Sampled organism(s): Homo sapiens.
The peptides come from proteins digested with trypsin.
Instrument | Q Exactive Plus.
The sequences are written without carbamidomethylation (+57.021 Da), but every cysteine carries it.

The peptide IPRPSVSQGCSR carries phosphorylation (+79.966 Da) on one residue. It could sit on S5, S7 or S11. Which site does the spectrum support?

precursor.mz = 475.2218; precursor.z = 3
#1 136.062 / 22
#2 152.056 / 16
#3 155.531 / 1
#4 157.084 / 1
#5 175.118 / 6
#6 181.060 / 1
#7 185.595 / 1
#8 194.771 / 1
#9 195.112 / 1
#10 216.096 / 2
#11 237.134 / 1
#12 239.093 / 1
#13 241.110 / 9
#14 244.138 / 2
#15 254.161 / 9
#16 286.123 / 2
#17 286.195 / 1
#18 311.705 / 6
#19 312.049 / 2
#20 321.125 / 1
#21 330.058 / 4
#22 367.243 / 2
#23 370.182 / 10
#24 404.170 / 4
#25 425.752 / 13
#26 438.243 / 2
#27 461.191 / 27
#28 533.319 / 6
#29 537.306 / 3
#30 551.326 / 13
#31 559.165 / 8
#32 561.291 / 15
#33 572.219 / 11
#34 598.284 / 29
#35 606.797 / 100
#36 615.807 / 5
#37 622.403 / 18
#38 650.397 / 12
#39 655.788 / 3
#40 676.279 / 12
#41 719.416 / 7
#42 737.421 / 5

Checked against y4 at 559.165 and b7 at 737.421: S11 fits, no fit for S7. A modification at S11 accounts for b5 at 551.326, y4 at 559.165 and b6 at 650.397, whereas one at S5 does not. S11 bears the modification, and the peptide is IPRPSVSQGCS(ph)R.

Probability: 99%
Assignments: y1 175.118, y4 559.165, y11^2+ 655.788, b3 367.243, b5 551.326, b6 650.397, b7 737.421, y2-H3PO4 244.138, y3-H3PO4 404.170, y4-H3PO4 461.191, y6-H3PO4 676.279, y11-H3PO4^2+ 606.797, b5-H2O 533.319, b7-H2O 719.416, a6 622.403, internal SQ 216.096, internal PR 254.161, internal PRPS 438.243